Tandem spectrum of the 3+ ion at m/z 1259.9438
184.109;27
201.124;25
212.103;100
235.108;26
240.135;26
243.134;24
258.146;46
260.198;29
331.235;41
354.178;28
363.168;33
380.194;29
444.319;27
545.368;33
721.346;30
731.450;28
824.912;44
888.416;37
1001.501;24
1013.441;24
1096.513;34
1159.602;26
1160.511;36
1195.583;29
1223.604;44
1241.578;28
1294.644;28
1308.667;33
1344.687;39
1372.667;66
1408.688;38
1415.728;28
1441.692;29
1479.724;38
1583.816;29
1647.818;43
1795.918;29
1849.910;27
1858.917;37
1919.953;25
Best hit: SIGVAEM(ox)DGHFVISFLEAPNPAANASM(ox)EEWTLALK, 0.90
Chemical formula: C168H257N41O54S2; Calculated monoisotopic mass: 3776.8066 Da; Error: +0.8 ppm; Share of listed intensity explained: 86%; Cleavages seen: 16 of 34; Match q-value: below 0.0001; Protein match: Uncharacterized protein (CT2131, Q8KAM5)
Annotation: y2+ 260.198 | y3+ 331.235 | y4+ 444.319 | y5+ 545.368 | y6+ 731.450 | y10+ 1223.604 | y11+ 1294.644 | y12+ 1408.688 | y13+ 1479.724 | y15+ 1647.818 | y17+ 1858.917 | b2+ 201.124 | b3+ 258.146 | b10+ 1013.441 | b11+ 1160.511 | b13+ 1372.667 | b18+ 1919.953 | y10-CH4SO+ 1159.602 | y12-CH4SO+ 1344.687 | y13-CH4SO+ 1415.728 | y15-CH4SO+ 1583.816 | b3-H2O+ 240.135 | b11-CH4SO+ 1096.513 | b12-CH4SO+ 1195.583 | b12-H2O+ 1241.578 | b13-CH4SO+ 1308.667 | b14-H2O+ 1441.692 | b14-H2O++ 721.346 | int. PN-CO 184.109 | int. PN 212.103 | int. SF 235.108 | int. LE 243.134 | int. NPAA 354.178 | int. APNP 380.194

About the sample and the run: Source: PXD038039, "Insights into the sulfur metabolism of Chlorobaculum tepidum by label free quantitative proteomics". This sample is of Chlorobaculum tepidum TLS origin. enzyme=trypsin. Peptide fragmentation: HCD.